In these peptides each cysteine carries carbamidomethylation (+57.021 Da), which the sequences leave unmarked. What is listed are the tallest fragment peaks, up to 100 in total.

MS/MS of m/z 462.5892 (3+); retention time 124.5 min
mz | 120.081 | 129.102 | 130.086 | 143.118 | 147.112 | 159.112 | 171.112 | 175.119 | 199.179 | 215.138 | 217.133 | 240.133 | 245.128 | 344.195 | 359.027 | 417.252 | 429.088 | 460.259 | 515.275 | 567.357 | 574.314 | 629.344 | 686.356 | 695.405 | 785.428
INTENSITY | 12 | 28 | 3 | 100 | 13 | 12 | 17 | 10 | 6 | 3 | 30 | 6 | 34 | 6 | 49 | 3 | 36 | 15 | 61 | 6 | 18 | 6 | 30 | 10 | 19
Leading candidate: GISVPFVGPDNRK (prob. 0.70); else GLSVPFVGPDNRK (prob. 0.30)
Mass alone cannot separate the I and L versions.
Measured neutral mass: 1384.746 Da
Assignments for the leading candidate: imm F 120.08, y_1-H2O 129.10, y_1-NH3 130.09, a_2 143.12, y_1 147.11, b_2 171.11, int(PF-CO) 217.13, b_3-H2O 240.13, int(PF) 245.13, int(VPF) 344.20, y_3 417.25, y_9^2 515.28, y_6 686.36, y_7 785.43

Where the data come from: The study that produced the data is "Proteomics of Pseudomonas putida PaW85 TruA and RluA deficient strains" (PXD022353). The sample derives from Pseudomonas putida KT2440. Recorded for this sample: strain: PaW85 (KT2440 isogenic); material: whole cells; genotype: rluA deletion; medium: M9 glucose + casamino acids; time: mid-log phase. Digestion: trypsin. Recorded on LTQ Orbitrap XL.